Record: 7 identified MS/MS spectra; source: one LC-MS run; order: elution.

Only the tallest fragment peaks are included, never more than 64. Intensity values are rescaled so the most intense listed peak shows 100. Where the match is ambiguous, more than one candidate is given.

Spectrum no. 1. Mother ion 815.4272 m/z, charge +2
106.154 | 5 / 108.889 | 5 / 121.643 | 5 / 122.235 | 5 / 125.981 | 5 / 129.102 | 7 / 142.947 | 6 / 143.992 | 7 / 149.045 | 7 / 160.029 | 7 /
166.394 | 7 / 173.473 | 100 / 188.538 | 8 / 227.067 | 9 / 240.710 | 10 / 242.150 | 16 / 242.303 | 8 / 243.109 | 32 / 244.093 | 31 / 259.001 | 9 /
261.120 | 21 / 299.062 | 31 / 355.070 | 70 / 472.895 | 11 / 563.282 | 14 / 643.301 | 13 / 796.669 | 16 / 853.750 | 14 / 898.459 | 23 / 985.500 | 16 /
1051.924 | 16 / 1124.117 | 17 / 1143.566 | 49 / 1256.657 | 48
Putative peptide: GQEEKAGVVSTGLIQN
How sure: 90%
Modifications: none
Matched intensity: 38%
Stretches of unproven order: G1-A6, G7-V9, T11-G12, Q15-N16
Peak annotations:
106.154 | 5 (?) / 108.889 | 5 (?) / 121.643 | 5 (?) / 122.235 | 5 (?) / 125.981 | 5 (?) / 129.102 | 7 (?) / 142.947 | 6 (?) / 143.992 | 7 (?) / 149.045 | 7 (?) / 160.029 | 7 (?) /
166.394 | 7 (?) / 173.473 | 100 (?) / 188.538 | 8 (?) / 227.067 | 9 (?) / 240.710 | 10 (?) / 242.150 | 16 (?) / 242.303 | 8 (?) / 243.109 | 32 (y2-H2O) / 244.093 | 31 (y2-NH3) / 259.001 | 9 (?) /
261.120 | 21 (y2) / 299.062 | 31 (?) / 355.070 | 70 (?) / 472.895 | 11 (?) / 563.282 | 14 (b12-H2O^2) / 643.301 | 13 (b6) / 796.669 | 16 (?) / 853.750 | 14 (?) / 898.459 | 23 (b9) / 985.500 | 16 (b10) /
1051.924 | 16 (?) / 1124.117 | 17 (?) / 1143.566 | 49 (b12) / 1256.657 | 48 (b13)

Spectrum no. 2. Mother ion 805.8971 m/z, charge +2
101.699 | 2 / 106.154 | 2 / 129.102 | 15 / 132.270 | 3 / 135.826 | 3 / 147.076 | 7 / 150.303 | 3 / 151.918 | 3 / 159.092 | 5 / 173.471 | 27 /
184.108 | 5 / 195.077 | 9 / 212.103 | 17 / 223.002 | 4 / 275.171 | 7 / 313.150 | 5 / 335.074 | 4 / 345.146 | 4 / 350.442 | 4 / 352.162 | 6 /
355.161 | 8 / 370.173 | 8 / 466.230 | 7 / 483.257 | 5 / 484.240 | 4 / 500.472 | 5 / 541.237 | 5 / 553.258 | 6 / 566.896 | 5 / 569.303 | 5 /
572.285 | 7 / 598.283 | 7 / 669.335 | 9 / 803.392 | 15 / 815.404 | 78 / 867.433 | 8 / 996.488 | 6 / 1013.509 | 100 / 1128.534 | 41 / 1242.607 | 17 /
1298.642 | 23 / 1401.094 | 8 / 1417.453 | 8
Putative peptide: NPTGIDPTPEQWKQ
How sure: 99%
Modifications: none
Matched intensity: 72%
Stretches of unproven order: N1-P2, P7-T8, P9-W12
Peak annotations:
101.699 | 2 (?) / 106.154 | 2 (?) / 129.102 | 15 (?) / 132.270 | 3 (?) / 135.826 | 3 (?) / 147.076 | 7 (y1) / 150.303 | 3 (?) / 151.918 | 3 (?) / 159.092 | 5 (imm. W) / 173.471 | 27 (?) /
184.108 | 5 (a2) / 195.077 | 9 (b2-NH3) / 212.103 | 17 (b2) / 223.002 | 4 (?) / 275.171 | 7 (y2) / 313.150 | 5 (b3) / 335.074 | 4 (?) / 345.146 | 4 (?) / 350.442 | 4 (?) / 352.162 | 6 (b4-H2O) /
355.161 | 8 (internal-PEQ) / 370.173 | 8 (b4) / 466.230 | 7 (b5-NH3) / 483.257 | 5 (b5) / 484.240 | 4 (internal-PTGID) / 500.472 | 5 (?) / 541.237 | 5 (internal-PEQW) / 553.258 | 6 (internal-PTPEQ) / 566.896 | 5 (?) / 569.303 | 5 (?) /
572.285 | 7 (y4-NH3) / 598.283 | 7 (b6) / 669.335 | 9 (internal-PEQWK) / 803.392 | 15 (?) / 815.404 | 78 (y6) / 867.433 | 8 (?) / 996.488 | 6 (y8-NH3) / 1013.509 | 100 (y8) / 1128.534 | 41 (y9) / 1242.607 | 17 (?) /
1298.642 | 23 (y11) / 1401.094 | 8 (?) / 1417.453 | 8 (?)

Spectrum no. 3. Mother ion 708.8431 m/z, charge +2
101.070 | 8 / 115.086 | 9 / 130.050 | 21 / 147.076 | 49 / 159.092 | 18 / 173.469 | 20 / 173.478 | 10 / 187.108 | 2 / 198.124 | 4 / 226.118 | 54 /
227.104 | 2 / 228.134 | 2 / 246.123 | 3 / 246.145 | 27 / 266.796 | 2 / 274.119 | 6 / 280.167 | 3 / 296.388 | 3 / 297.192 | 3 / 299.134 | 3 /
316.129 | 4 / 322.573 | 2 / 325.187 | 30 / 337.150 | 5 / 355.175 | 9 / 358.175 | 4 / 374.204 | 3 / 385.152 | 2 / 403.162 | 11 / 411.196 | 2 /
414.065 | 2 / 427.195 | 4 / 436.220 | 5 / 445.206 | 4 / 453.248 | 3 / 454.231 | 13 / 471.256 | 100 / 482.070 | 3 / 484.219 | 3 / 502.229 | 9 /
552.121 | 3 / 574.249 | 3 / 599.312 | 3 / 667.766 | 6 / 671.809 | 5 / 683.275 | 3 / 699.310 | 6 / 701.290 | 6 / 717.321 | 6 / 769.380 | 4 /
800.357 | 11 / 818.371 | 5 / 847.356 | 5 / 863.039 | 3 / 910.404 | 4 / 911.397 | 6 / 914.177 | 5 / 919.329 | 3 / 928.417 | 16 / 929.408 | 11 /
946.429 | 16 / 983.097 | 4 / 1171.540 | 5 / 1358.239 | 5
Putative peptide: VSWESQTQPQVQ
How sure: 99%
Modifications: none
Matched intensity: 77%
Stretches of unproven order: V1-S2, W3-E4, S5-Q6
Peak annotations:
101.070 | 8 (imm. Q) / 115.086 | 9 (?) / 130.050 | 21 (y1-NH3) / 147.076 | 49 (y1) / 159.092 | 18 (imm. W) / 173.469 | 20 (?) / 173.478 | 10 (?) / 187.108 | 2 (b2) / 198.124 | 4 (internal-QP-CO) / 226.118 | 54 (internal-QP) /
227.104 | 2 (?) / 228.134 | 2 (y2-H2O) / 246.123 | 3 (internal-SW-CO) / 246.145 | 27 (y2) / 266.796 | 2 (?) / 274.119 | 6 (internal-SW) / 280.167 | 3 (?) / 296.388 | 3 (?) / 297.192 | 3 (?) / 299.134 | 3 (?) /
316.129 | 4 (internal-WE) / 322.573 | 2 (?) / 325.187 | 30 (internal-PQV) / 337.150 | 5 (?) / 355.175 | 9 (b3-H2O) / 358.175 | 4 (internal-QTQ) / 374.204 | 3 (y3) / 385.152 | 2 (internal-SWE-H2O) / 403.162 | 11 (internal-SWE) / 411.196 | 2 (?) /
414.065 | 2 (?) / 427.195 | 4 (?) / 436.220 | 5 (?) / 445.206 | 4 (internal-SQTQ) / 453.248 | 3 (y4-H2O) / 454.231 | 13 (y4-NH3) / 471.256 | 100 (y4) / 482.070 | 3 (?) / 484.219 | 3 (b4-H2O) / 502.229 | 9 (b4) /
552.121 | 3 (?) / 574.249 | 3 (?) / 599.312 | 3 (y5) / 667.766 | 6 (?) / 671.809 | 5 (?) / 683.275 | 3 (?) / 699.310 | 6 (b6-H2O) / 701.290 | 6 (?) / 717.321 | 6 (b6) / 769.380 | 4 (?) /
800.357 | 11 (b7-H2O) / 818.371 | 5 (b7) / 847.356 | 5 (?) / 863.039 | 3 (?) / 910.404 | 4 (?) / 911.397 | 6 (?) / 914.177 | 5 (?) / 919.329 | 3 (?) / 928.417 | 16 (b8-H2O) / 929.408 | 11 (b8-NH3) /
946.429 | 16 (b8) / 983.097 | 4 (?) / 1171.540 | 5 (b10) / 1358.239 | 5 (?)

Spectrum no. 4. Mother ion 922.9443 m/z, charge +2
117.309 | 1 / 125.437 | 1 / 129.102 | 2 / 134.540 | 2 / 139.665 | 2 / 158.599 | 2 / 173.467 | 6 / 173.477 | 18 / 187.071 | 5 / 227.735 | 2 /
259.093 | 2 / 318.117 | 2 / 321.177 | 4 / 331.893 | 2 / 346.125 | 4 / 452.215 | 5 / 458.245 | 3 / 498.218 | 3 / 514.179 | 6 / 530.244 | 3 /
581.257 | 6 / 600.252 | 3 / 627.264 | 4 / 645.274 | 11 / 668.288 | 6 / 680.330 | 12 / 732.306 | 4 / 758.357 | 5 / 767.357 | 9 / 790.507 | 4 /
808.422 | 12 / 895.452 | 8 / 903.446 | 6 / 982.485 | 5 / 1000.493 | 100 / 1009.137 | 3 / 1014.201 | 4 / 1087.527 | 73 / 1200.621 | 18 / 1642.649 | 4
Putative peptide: GEETDLISPPQEEVKSS
How sure: 90%
Modifications: none
Matched intensity: 72%
Stretches of unproven order: G1-E2, E3-L6, P10-V14, K15-S17
Peak annotations:
117.309 | 1 (?) / 125.437 | 1 (?) / 129.102 | 2 (?) / 134.540 | 2 (?) / 139.665 | 2 (?) / 158.599 | 2 (?) / 173.467 | 6 (?) / 173.477 | 18 (?) / 187.071 | 5 (b2) / 227.735 | 2 (?) /
259.093 | 2 (internal-EE) / 318.117 | 2 (?) / 321.177 | 4 (y3) / 331.893 | 2 (?) / 346.125 | 4 (internal-ETD) / 452.215 | 5 (internal-PPQE) / 458.245 | 3 (?) / 498.218 | 3 (?) / 514.179 | 6 (b5-H2O) / 530.244 | 3 (?) /
581.257 | 6 (internal-PPQEE) / 600.252 | 3 (?) / 627.264 | 4 (b6-H2O) / 645.274 | 11 (b6) / 668.288 | 6 (?) / 680.330 | 12 (internal-PPQEEV) / 732.306 | 4 (?) / 758.357 | 5 (b7) / 767.357 | 9 (?) / 790.507 | 4 (?) /
808.422 | 12 (?) / 895.452 | 8 (?) / 903.446 | 6 (y8) / 982.485 | 5 (y9-H2O) / 1000.493 | 100 (y9) / 1009.137 | 3 (?) / 1014.201 | 4 (?) / 1087.527 | 73 (y10) / 1200.621 | 18 (y11) / 1642.649 | 4 (?)

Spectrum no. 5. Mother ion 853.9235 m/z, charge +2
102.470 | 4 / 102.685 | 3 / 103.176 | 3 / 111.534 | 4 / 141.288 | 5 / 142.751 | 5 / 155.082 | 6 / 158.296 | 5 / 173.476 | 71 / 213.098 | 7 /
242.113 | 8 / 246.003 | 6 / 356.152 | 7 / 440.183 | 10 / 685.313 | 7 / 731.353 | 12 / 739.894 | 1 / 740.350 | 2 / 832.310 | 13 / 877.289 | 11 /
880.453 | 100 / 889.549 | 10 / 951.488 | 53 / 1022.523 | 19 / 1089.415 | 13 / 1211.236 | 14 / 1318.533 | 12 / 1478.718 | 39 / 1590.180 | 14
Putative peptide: DLPGSNTAAPVQETLHG
How sure: 90%
Modifications: none
Matched intensity: 55%
Stretches of unproven order: D1-L2, P3-T7, P10-L15, H16-G17
Peak annotations:
102.470 | 4 (?) / 102.685 | 3 (?) / 103.176 | 3 (?) / 111.534 | 4 (?) / 141.288 | 5 (?) / 142.751 | 5 (?) / 155.082 | 6 (internal-PG) / 158.296 | 5 (?) / 173.476 | 71 (?) / 213.098 | 7 (y2) /
242.113 | 8 (internal-PGS) / 246.003 | 6 (?) / 356.152 | 7 (internal-PGSN) / 440.183 | 10 (?) / 685.313 | 7 (b7) / 731.353 | 12 (y15-NH3^2) / 739.894 | 1 (?) / 740.350 | 2 (?) / 832.310 | 13 (?) / 877.289 | 11 (?) /
880.453 | 100 (y8) / 889.549 | 10 (?) / 951.488 | 53 (y9) / 1022.523 | 19 (y10) / 1089.415 | 13 (?) / 1211.236 | 14 (?) / 1318.533 | 12 (?) / 1478.718 | 39 (y15) / 1590.180 | 14 (?)

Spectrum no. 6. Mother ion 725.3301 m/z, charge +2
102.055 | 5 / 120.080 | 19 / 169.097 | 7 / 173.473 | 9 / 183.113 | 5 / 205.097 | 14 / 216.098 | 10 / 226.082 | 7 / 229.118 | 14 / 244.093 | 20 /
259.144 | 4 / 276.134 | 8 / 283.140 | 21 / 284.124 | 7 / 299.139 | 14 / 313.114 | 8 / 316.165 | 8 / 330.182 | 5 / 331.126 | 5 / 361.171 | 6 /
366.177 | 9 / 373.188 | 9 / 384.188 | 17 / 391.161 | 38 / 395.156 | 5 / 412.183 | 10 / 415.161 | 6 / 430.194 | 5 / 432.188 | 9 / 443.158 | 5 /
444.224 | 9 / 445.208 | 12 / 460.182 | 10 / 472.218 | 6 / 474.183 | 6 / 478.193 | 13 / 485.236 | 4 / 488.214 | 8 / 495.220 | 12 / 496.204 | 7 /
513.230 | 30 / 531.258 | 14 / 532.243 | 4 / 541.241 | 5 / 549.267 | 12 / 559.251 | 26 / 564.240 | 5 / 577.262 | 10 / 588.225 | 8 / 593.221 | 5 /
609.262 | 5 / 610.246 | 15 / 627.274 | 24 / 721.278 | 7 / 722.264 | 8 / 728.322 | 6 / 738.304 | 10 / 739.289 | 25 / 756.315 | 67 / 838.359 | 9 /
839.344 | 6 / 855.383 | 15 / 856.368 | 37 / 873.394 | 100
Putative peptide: FGADSVPANTENEV
How sure: 90%
Modifications: none
Matched intensity: 53%
Stretches of unproven order: F1-G2, P7-E11, N12-V14
Peak annotations:
102.055 | 5 (imm. E) / 120.080 | 19 (imm. F) / 169.097 | 7 (?) / 173.473 | 9 (?) / 183.113 | 5 (?) / 205.097 | 14 (b2) / 216.098 | 10 (?) / 226.082 | 7 (?) / 229.118 | 14 (y2-H2O) / 244.093 | 20 (internal-GAD) /
259.144 | 4 (?) / 276.134 | 8 (b3) / 283.140 | 21 (internal-PAN) / 284.124 | 7 (?) / 299.139 | 14 (?) / 313.114 | 8 (?) / 316.165 | 8 (?) / 330.182 | 5 (?) / 331.126 | 5 (internal-GADS) / 361.171 | 6 (y3) /
366.177 | 9 (?) / 373.188 | 9 (?) / 384.188 | 17 (internal-PANT) / 391.161 | 38 (b4) / 395.156 | 5 (?) / 412.183 | 10 (?) / 415.161 | 6 (?) / 430.194 | 5 (?) / 432.188 | 9 (?) / 443.158 | 5 (?) /
444.224 | 9 (?) / 445.208 | 12 (?) / 460.182 | 10 (b5-H2O) / 472.218 | 6 (?) / 474.183 | 6 (internal-TENE) / 478.193 | 13 (b5) / 485.236 | 4 (?) / 488.214 | 8 (?) / 495.220 | 12 (?) / 496.204 | 7 (?) /
513.230 | 30 (internal-PANTE) / 531.258 | 14 (?) / 532.243 | 4 (?) / 541.241 | 5 (?) / 549.267 | 12 (a6) / 559.251 | 26 (b6-H2O) / 564.240 | 5 (?) / 577.262 | 10 (b6) / 588.225 | 8 (?) / 593.221 | 5 (?) /
609.262 | 5 (?) / 610.246 | 15 (?) / 627.274 | 24 (internal-PANTEN) / 721.278 | 7 (?) / 722.264 | 8 (?) / 728.322 | 6 (?) / 738.304 | 10 (?) / 739.289 | 25 (?) / 756.315 | 67 (?) / 838.359 | 9 (?) /
839.344 | 6 (?) / 855.383 | 15 (y8-H2O) / 856.368 | 37 (y8-NH3) / 873.394 | 100 (y8)

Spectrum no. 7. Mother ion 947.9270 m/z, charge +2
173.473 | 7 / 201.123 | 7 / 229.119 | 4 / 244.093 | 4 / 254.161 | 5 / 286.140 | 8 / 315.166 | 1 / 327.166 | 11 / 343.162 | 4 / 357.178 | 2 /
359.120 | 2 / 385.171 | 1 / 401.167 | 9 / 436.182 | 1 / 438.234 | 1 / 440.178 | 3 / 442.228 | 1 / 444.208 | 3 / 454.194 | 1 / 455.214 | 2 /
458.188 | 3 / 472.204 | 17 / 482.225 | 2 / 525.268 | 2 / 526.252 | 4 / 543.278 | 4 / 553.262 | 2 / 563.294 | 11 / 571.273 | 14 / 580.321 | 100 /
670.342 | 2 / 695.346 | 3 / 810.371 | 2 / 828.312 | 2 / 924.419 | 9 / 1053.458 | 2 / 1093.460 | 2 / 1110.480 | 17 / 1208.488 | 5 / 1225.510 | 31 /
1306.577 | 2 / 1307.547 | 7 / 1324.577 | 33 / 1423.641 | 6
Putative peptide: DLGDAVVDGENDDPRPPN
How sure: 99%
Modifications: none
Matched intensity: 92%
Stretches of unproven order: D1-L2, P14-R15, P16-N18
Peak annotations:
173.473 | 7 (?) / 201.123 | 7 (a2) / 229.119 | 4 (b2) / 244.093 | 4 (internal-EN) / 254.161 | 5 (internal-PR) / 286.140 | 8 (b3) / 315.166 | 1 (?) / 327.166 | 11 (y3) / 343.162 | 4 (internal-GDAV) / 357.178 | 2 (internal-LGDA) /
359.120 | 2 (internal-END) / 385.171 | 1 (?) / 401.167 | 9 (b4) / 436.182 | 1 (?) / 438.234 | 1 (?) / 440.178 | 3 (?) / 442.228 | 1 (?) / 444.208 | 3 (a5) / 454.194 | 1 (b5-H2O) / 455.214 | 2 (?) /
458.188 | 3 (?) / 472.204 | 17 (b5) / 482.225 | 2 (?) / 525.268 | 2 (?) / 526.252 | 4 (?) / 543.278 | 4 (a6) / 553.262 | 2 (b6-H2O) / 563.294 | 11 (y5-NH3) / 571.273 | 14 (b6) / 580.321 | 100 (y5) /
670.342 | 2 (b7) / 695.346 | 3 (y6) / 810.371 | 2 (y7) / 828.312 | 2 (?) / 924.419 | 9 (y8) / 1053.458 | 2 (y9) / 1093.460 | 2 (y10-NH3) / 1110.480 | 17 (y10) / 1208.488 | 5 (y11-NH3) / 1225.510 | 31 (y11) /
1306.577 | 2 (y12-H2O) / 1307.547 | 7 (y12-NH3) / 1324.577 | 33 (y12) / 1423.641 | 6 (y13)

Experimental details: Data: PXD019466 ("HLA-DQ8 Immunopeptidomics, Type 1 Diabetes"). Sample: Homo sapiens. Was there a digestion step? No, the peptides were measured without protease treatment. Tandem mass spectra were obtained on Orbitrap Fusion.